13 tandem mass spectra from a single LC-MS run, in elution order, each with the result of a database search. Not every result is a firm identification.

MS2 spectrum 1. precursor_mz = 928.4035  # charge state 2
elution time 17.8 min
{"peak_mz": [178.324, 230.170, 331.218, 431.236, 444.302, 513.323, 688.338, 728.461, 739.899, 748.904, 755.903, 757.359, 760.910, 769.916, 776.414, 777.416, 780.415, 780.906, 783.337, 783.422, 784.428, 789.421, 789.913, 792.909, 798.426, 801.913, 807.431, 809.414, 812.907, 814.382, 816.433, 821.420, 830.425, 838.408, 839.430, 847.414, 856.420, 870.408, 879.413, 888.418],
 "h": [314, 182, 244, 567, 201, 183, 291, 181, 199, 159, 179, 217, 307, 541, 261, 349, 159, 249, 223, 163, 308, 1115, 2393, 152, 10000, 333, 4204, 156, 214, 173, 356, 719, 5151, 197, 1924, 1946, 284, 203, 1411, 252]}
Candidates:
1. (tmt)-TLS(ph)RSM(ox)S(ph)QEAQRG [65%]
2. (tmt)-TLS(ph)RS(ph)M(ox)SQEAQRG [10%]
3. (tmt)-TLSRS(ph)M(ox)S(ph)QEAQRG [10%]
Too few site-determining ions to place the modification firmly.
Identified fragments, taking the likeliest candidate: 431.236 y4 | 688.338 y6 +QE | 331.218 b1 +(tmt)-T | 444.302 b2 +L | 757.359 y7-H3PO4 | 513.323 b3-H3PO4 | 879.413 p-H3PO4^2 | 230.170 tag ion

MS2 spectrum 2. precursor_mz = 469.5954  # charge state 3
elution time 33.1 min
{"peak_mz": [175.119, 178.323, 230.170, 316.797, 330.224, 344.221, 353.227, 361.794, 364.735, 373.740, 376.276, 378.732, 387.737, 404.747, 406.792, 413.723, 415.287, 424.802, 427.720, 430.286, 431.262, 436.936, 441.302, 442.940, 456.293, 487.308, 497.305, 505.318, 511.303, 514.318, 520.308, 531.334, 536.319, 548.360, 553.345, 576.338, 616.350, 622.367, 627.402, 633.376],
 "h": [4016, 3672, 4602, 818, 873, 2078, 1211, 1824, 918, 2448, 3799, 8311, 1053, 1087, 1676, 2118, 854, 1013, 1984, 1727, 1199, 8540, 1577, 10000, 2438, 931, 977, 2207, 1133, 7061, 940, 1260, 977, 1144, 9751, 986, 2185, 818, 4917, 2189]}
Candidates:
1. (tmt)-SLTRS(ph)PPAIR [99%]
Calculated monoisotopic mass: 1405.7646 Da
Matched intensity: 44%
Order taken from the database: S1-L2, P7-I9
Identified fragments: 175.119 y1 +R | 456.293 y4 +PAI | 553.345 y5 +P | 430.286 b2 +(tmt)-SL | 531.334 b3 +T | 344.221 b4^2 +R | 427.720 b5^2 +S(ph) | 536.319 y5-NH3 | 622.367 y6-H3PO4 | 378.732 b5-H3PO4^2 | 511.303 b8-H3PO4^2 | 436.936 p-H3PO4^3 | 230.170 tag ion

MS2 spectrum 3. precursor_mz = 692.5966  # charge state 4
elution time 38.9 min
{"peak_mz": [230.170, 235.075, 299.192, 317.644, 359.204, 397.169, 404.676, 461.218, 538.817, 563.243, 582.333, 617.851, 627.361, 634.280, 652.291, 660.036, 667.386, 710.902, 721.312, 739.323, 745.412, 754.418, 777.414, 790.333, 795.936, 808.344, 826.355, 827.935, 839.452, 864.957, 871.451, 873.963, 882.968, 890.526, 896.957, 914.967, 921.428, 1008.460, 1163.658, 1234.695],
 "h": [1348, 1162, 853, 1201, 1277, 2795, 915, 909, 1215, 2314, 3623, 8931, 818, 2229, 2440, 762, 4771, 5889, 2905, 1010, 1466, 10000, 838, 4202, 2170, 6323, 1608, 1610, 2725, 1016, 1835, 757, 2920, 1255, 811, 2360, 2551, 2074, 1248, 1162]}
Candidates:
1. (tmt)-S(ph)PSASSLSSM(ox)SSVASSVSSK(tmt)PSR [99%]
Calculated monoisotopic mass: 2766.3512 Da
Matched intensity: 86%
Order taken from the database: P2-A4, S16-V17, S18-K20, P21-R23
Identified fragments: 359.204 y3 +PSR | 890.526 y6 +SSK(tmt) | 538.817 y8^2 +SV | 1163.658 y9 +S | 582.333 y9^2 | 1234.695 y10 +A | 617.851 y10^2 | 667.386 y11^2 +V | 710.902 y12^2 +S | 754.418 y13^2 +S | 827.935 y14^2 +M(ox) | 871.451 y15^2 +S | 914.967 y16^2 +S | 397.169 b1 +(tmt)-S(ph) | 652.291 b4 +PSA | 739.323 b5 +S | 826.355 b6 +S | 745.412 y13-H2O^2 | 795.936 y14-CH4SO^2 | 839.452 y15-CH4SO^2 | 882.968 y16-CH4SO^2 | 563.243 b3-H2O | 634.280 b4-H2O | 721.312 b5-H2O | 808.344 b6-H2O | 921.428 b7-H2O | 1008.460 b8-H2O | 235.075 internal SM(ox) | 230.170 tag ion

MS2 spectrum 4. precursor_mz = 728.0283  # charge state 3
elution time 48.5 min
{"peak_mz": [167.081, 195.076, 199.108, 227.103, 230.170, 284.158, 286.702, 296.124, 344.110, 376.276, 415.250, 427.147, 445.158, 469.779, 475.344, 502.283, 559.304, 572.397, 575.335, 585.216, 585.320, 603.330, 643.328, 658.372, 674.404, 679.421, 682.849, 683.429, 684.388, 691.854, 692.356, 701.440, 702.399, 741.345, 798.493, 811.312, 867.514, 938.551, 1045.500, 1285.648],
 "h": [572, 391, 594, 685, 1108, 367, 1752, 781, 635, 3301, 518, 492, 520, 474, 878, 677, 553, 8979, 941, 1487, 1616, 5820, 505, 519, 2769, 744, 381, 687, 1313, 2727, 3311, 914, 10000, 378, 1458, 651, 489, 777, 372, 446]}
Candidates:
1. (tmt)-GQSTVPPC(mmts)TAS(ph)PEPVK(tmt) [99%]
Calculated monoisotopic mass: 2181.0617 Da
Matched intensity: 88%
Order taken from the database: G1-Q2, P6-C8, T9-S11
Identified fragments: 376.276 y1 +K(tmt) | 475.344 y2 +V | 572.397 y3 +P | 286.702 y3^2 | 701.440 y4 +E | 798.493 y5 +P | 415.250 b2 +(tmt)-GQ | 502.283 b3 +S | 603.330 b4 +T | 702.399 b5 +V | 1045.500 b8 +PPC(mmts) | 683.429 y4-H2O | 867.514 y6-H3PO4 | 938.551 y7-H3PO4 | 469.779 y7-H3PO4^2 | 1285.648 y10-H3PO4 | 643.328 y10-H3PO4^2 | 691.854 y11-H3PO4^2 | 585.320 b4-H2O | 684.388 b5-H2O | 575.335 a4 | 674.404 a5 | 199.108 internal PE-CO | 227.103 internal PE | 344.110 internal PPC(mmts) | 445.158 internal PPC(mmts)T | 230.170 tag ion | 692.356 y11-H3PO4^2 M+1

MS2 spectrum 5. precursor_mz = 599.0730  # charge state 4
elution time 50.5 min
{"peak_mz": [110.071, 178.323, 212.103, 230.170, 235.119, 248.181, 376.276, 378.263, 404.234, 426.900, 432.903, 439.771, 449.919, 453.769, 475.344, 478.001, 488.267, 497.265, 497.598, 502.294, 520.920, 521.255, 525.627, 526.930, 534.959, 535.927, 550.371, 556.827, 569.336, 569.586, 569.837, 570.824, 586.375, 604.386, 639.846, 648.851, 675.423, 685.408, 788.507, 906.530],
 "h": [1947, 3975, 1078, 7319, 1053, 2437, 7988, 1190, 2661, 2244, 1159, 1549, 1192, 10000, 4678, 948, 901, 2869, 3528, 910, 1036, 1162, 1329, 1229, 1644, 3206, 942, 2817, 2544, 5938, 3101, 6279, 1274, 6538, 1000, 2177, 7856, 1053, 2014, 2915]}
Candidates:
1. (tmt)-K(tmt)C(mmts)AVPHSS(ph)PNLAEVK(tmt) [80%]
2. (tmt)-K(tmt)C(mmts)AVPHS(ph)SPNLAEVK(tmt) [20%]
Too few site-determining ions to place the modification firmly.
Identified fragments, taking the likeliest candidate: 376.276 y1 +K(tmt) | 475.344 y2 +V | 604.386 y3 +E | 675.423 y4 +A | 788.507 y5 +L | 404.234 b3^2 +(tmt)-K(tmt)C(mmts)A | 906.530 b4 +V | 453.769 b4^2 | 502.294 b5^2 +P | 570.824 b6^2 +H | 535.927 b10^3 | 586.375 y3-H2O | 648.851 b8-H3PO4^2 | 212.103 internal PN | 235.119 internal PH | 110.071 imm H | 230.170 tag ion

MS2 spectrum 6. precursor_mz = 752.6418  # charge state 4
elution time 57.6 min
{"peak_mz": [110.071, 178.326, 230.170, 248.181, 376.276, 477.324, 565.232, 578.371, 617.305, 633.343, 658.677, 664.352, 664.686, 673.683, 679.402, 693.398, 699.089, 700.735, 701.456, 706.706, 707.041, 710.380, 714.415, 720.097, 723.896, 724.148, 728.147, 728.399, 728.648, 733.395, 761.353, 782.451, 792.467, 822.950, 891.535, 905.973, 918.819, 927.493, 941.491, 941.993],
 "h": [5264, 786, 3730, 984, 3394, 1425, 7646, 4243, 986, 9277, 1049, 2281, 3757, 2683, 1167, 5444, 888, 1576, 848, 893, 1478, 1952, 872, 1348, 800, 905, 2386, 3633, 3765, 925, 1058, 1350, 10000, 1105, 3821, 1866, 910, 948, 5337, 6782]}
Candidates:
1. (tmt)-AC(mmts)DPVFK(tmt)PGPPT(ph)NAHVVDTTK(tmt) [99%]
Calculated monoisotopic mass: 3006.5317 Da
Matched intensity: 76%
Order taken from the database: A1-D3, P4-V5, F6-K7, P8-G9, P10-H15
Identified fragments: 376.276 y1 +K(tmt) | 477.324 y2 +T | 578.371 y3 +T | 693.398 y4 +D | 792.467 y5 +V | 891.535 y6 +V | 565.232 b3 +(tmt)-AC(mmts)D | 761.353 b5 +PV | 633.343 b7^2 +FK(tmt) | 710.380 b9^2 +PG | 822.950 y14-H3PO4^2 | 905.973 b13-H3PO4^2 | 941.491 b14-H3PO4^2 | 728.147 p-H3PO4^4 | 701.456 internal PVFK(tmt) | 110.071 imm H | 230.170 tag ion | 728.399 p-H3PO4^4 M+1 | 728.648 p-H3PO4^4 M+2 | 941.993 b14-H3PO4^2 M+1

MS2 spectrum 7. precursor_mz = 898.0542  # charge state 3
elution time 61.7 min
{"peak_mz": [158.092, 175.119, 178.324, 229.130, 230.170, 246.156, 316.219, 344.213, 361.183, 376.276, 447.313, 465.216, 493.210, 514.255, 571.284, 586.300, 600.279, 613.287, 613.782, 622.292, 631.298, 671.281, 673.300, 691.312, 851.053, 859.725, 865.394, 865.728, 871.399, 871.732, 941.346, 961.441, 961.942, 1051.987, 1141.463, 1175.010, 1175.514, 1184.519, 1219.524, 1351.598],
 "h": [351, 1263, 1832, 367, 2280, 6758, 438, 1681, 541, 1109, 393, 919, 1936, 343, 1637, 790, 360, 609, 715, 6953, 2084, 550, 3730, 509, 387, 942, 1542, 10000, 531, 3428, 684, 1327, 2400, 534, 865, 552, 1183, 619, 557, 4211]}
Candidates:
1. (tmt)-NC(mmts)PT(ph)PTRTDPISLSNC(mmts)TEDAR [80%]
2. (tmt)-NC(mmts)PTPT(ph)RTDPISLSNC(mmts)TEDAR [15%]
Too few site-determining ions to place the modification firmly.
Identified fragments, taking the likeliest candidate: 175.119 y1 +R | 246.156 y2 +A | 361.183 y3 +D | 941.346 y8 | 1141.463 y10 +SL | 1351.598 y12 +PI | 961.441 y17^2 | 344.213 b1 +(tmt)-N | 493.210 b2 +C(mmts) | 671.281 b9^2 | 158.092 y1-NH3 | 229.130 y2-NH3 | 673.300 b4-H3PO4 | 871.399 b6-H3PO4 | 514.255 b7-H3PO4^2 | 622.292 b9-H3PO4^2 | 1175.010 b19-H3PO4^2 | 316.219 a1 | 465.216 a2 | 865.394 p-H3PO4^3 | 571.284 internal PTRTD | 230.170 tag ion | 961.942 y17^2 M+1 | 1175.514 b19-H3PO4^2 M+1

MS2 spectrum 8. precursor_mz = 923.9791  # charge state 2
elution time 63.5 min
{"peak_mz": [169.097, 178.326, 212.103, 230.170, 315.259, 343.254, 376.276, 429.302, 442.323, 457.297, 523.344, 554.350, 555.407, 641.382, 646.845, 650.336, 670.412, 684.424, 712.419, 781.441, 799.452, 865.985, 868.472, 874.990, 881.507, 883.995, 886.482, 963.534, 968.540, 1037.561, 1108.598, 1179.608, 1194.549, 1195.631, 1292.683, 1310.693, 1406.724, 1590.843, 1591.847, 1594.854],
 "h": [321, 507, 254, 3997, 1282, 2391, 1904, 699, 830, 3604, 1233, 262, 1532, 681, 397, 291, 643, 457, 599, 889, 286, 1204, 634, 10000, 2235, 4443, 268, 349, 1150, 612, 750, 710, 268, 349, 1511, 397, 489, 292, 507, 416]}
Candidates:
1. (tmt)-LNPSASS(ph)PNFFK(tmt) [55%]
2. (tmt)-LNPSAS(ph)SPNFFK(tmt) [40%]
Too few site-determining ions to place the modification firmly.
Identified fragments, taking the likeliest candidate: 376.276 y1 +K(tmt) | 523.344 y2 +F | 670.412 y3 +F | 881.507 y5 +PN | 343.254 b1 +(tmt)-L | 457.297 b2 +N | 554.350 b3 +P | 641.382 b4 +S | 712.419 b5 +A | 799.452 b6 +S | 1037.561 y7-H3PO4 | 1108.598 y8-H3PO4 | 1195.631 y9-H3PO4 | 1292.683 y10-H3PO4 | 646.845 y10-H3PO4^2 | 1406.724 y11-H3PO4 | 781.441 b6-H2O | 868.472 b7-H3PO4 | 315.259 a1 | 429.302 a2 | 684.424 a5 | 874.990 p-H3PO4^2 | 212.103 internal NP | 230.170 tag ion

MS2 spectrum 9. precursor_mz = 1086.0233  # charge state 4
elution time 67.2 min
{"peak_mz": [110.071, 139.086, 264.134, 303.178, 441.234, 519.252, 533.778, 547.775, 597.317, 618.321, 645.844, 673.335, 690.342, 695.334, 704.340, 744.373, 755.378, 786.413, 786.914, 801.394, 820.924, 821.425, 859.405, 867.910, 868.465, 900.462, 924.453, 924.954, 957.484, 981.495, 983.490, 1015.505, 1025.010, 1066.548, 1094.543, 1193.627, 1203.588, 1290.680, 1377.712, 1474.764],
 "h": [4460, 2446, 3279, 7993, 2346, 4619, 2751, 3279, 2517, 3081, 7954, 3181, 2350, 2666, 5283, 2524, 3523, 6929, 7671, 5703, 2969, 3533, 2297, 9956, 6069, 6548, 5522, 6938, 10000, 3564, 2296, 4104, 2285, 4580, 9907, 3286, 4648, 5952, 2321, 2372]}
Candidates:
1. (tmt)-AENEAGVGHPSEPTEILSIEDPTS(ph)PPSPPLDLHVTDAGR [95%]
Calculated monoisotopic mass: 4340.0689 Da
Matched intensity: 88%
Order taken from the database: A1-E4, P10-E12, P13-E15, L17-S24, P29-L30, T35-D36, A37-R39
Identified fragments: 303.178 y3 +AGR | 519.252 y5 +TD | 618.321 y6 +V | 755.378 y7 +H | 868.465 y8 +L | 983.490 y9 +D | 1193.627 y11 +PL | 597.317 y11^2 | 1290.680 y12 +P | 645.844 y12^2 | 1377.712 y13 +S | 1474.764 y14 +P | 786.413 y15^2 +P | 673.335 b4 | 744.373 b5 +A | 801.394 b6 +G | 900.462 b7 +V | 957.484 b8 +G | 1094.543 b9 +H | 547.775 b9^2 | 704.340 b12^2 +PSE | 867.910 b15^2 +PTE | 924.453 b16^2 +I | 820.924 y16-H3PO4^2 | 695.334 b12-H2O^2 | 859.405 b15-NH3^2 | 1015.505 b18-H2O^2 | 1066.548 a9 | 441.234 internal PTEI | 110.071 imm H | 786.914 y15^2 M+1 | 821.425 y16-H3PO4^2 M+1 | 924.954 b16^2 M+1

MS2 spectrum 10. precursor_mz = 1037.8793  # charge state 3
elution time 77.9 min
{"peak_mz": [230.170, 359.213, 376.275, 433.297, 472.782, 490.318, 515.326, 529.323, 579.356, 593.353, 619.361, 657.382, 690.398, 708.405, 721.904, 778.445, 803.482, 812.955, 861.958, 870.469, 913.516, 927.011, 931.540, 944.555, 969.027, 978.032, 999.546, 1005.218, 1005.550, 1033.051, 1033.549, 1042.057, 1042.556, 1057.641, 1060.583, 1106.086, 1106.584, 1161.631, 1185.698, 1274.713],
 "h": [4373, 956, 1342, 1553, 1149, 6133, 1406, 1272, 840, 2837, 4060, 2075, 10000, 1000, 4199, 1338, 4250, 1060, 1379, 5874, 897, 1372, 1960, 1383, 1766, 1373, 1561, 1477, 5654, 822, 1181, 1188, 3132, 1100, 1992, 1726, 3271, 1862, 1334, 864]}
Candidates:
1. (tmt)-ENK(tmt)NLQQEIS(ph)DLTEQIAEGGK(tmt) [99%]
Calculated monoisotopic mass: 3110.6105 Da
Matched intensity: 77%
Order taken from the database: N2-N4, S10-D11
Identified fragments: 376.275 y1 +K(tmt) | 433.297 y2 +G | 490.318 y3 +G | 619.361 y4 +E | 690.398 y5 +A | 803.482 y6 +I | 931.540 y7 +Q | 1060.583 y8 +E | 1161.631 y9 +T | 1274.713 y10 +L | 359.213 b1 +(tmt)-E | 944.555 b4 +NK(tmt)N | 472.782 b4^2 | 1057.641 b5 +L | 529.323 b5^2 | 1185.698 b6 +Q | 593.353 b6^2 | 657.382 b7^2 +Q | 721.904 b8^2 +E | 778.445 b9^2 +I | 812.955 b10-H3PO4^2 | 870.469 b11-H3PO4^2 | 927.011 b12-H3PO4^2 | 1042.057 b14-H3PO4^2 | 1106.086 b15-H3PO4^2 | 1005.218 p-H3PO4^3 | 230.170 tag ion | 1106.584 b15-H3PO4^2 M+1

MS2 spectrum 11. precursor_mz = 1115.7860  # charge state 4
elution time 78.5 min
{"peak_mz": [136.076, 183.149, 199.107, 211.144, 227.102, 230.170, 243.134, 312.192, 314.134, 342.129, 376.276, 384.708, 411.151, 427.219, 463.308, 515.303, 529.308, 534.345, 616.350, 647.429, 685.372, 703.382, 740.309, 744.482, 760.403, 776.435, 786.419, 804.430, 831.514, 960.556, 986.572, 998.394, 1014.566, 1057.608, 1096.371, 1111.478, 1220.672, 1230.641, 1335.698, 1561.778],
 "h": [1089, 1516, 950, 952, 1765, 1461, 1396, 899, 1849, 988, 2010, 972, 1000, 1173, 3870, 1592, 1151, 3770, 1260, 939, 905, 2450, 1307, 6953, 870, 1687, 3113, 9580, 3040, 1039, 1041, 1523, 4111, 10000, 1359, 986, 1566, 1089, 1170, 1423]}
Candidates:
1. (tmt)-GVETSTPITDTTEPEDS(ph)SLEEEIIELDYPESPLASK(tmt) [45%]
2. (tmt)-GVETSTPITDTTEPEDSS(ph)LEEEIIELDYPESPLASK(tmt) [45%]
Too few site-determining ions to place the modification firmly.
Identified fragments, taking the likeliest candidate: 376.276 y1 +K(tmt) | 463.308 y2 +S | 534.345 y3 +A | 647.429 y4 +L | 744.482 y5 +P | 831.514 y6 +S | 960.556 y7 +E | 1057.608 y8 +P | 529.308 y8^2 | 1220.672 y9 +Y | 1335.698 y10 +D | 515.303 b3 +(tmt)-GVE | 616.350 b4 +T | 703.382 b5 +S | 804.430 b6 +T | 1014.566 b8 +PI | 1230.641 b10 +TD | 1561.778 b13 +TTE | 685.372 b5-H2O | 786.419 b6-H2O | 776.435 a6 | 986.572 a8 | 183.149 internal PI-CO | 199.107 internal TP | 211.144 internal PI | 227.102 internal EP | 243.134 internal LE | 312.192 internal TPI | 314.134 internal PES | 342.129 internal PED | 427.219 internal PITD | 136.076 imm Y | 230.170 tag ion

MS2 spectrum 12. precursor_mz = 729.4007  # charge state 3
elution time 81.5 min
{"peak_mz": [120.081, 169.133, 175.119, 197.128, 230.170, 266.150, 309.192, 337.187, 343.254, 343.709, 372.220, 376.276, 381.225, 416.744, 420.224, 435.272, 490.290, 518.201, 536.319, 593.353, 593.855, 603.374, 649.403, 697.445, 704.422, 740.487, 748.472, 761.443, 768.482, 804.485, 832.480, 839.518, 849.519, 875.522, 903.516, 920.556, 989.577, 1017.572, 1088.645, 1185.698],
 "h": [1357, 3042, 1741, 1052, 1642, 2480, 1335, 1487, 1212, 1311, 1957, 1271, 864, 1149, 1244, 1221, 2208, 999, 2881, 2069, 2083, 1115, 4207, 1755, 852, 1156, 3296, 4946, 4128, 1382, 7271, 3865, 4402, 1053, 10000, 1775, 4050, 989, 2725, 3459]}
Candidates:
1. (tmt)-LM(ox)ITGAAPVS(ph)ATVLTFLR [99%]
Calculated monoisotopic mass: 2185.1785 Da
Matched intensity: 83%
Order taken from the database: P8-S10, F16-L17
Identified fragments: 175.119 y1 +R | 435.272 y3 +FL | 536.319 y4 +T | 649.403 y5 +L | 748.472 y6 +V | 849.519 y7 +T | 920.556 y8 +A | 343.254 b1 +(tmt)-L | 490.290 b2 +M(ox) | 603.374 b3 +I | 704.422 b4 +T | 761.443 b5 +G | 832.480 b6 +A | 903.516 b7 +A | 989.577 y9-H3PO4 | 1088.645 y10-H3PO4 | 1185.698 y11-H3PO4 | 593.353 y11-H3PO4^2 | 697.445 b5-CH4SO | 768.482 b6-CH4SO | 839.518 b7-CH4SO | 804.485 a6 | 875.522 a7 | 169.133 internal PV-CO | 197.128 internal PV | 120.081 imm F | 230.170 tag ion | 593.855 y11-H3PO4^2 M+1

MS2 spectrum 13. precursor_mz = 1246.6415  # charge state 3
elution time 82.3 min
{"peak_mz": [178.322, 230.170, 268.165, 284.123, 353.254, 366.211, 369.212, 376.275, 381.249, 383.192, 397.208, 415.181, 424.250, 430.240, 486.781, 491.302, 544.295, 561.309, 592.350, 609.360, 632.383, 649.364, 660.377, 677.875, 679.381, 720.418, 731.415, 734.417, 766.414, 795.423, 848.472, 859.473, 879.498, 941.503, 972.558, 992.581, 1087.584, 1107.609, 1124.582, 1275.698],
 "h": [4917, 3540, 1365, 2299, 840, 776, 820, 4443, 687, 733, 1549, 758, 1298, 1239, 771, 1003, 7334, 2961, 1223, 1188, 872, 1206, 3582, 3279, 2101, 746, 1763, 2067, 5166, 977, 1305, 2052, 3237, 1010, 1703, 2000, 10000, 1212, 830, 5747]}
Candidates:
1. (tmt)-GHHVAQLDPLGILDADLDS(ph)SVPADIISSTDK(tmt) [55%]
2. (tmt)-GHHVAQLDPLGILDADLDSS(ph)VPADIISSTDK(tmt) [45%]
Too few site-determining ions to place the modification firmly.
Identified fragments, taking the likeliest candidate: 376.275 y1 +K(tmt) | 491.302 y2 +D | 592.350 y3 +T | 679.381 y4 +S | 766.414 y5 +S | 879.498 y6 +I | 992.581 y7 +I | 1107.609 y8 +D | 1275.698 y10 +PA | 424.250 b2 +(tmt)-GH | 561.309 b3 +H | 660.377 b4 +V | 731.415 b5 +A | 366.211 b5^2 | 859.473 b6 +Q | 430.240 b6^2 | 972.558 b7 +L | 486.781 b7^2 | 1087.584 b8 +D | 544.295 b8^2 | 649.364 b10^2 +PL | 677.875 b11^2 +G | 734.417 b12^2 +I | 848.472 b14^2 +LD | 941.503 b16^2 +AD | 632.383 a4 | 268.165 internal PLG | 284.123 internal PAD | 381.249 internal PLGI | 383.192 internal DPLG | 397.208 internal PADI | 415.181 internal LDAD | 609.360 internal PLGILD | 230.170 tag ion

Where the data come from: The sample under study is from Mus musculus. Sample conditions: strain: C57BL/6J; material: quadriceps muscle; extract: TiO2 phosphopeptide enrichment (acetyl-lysine flow-through); sex: male; mixed groups: young, aged, aged + Corylin, pooled reference. For digestion, trypsin was used. Recorded on Orbitrap Fusion Lumos.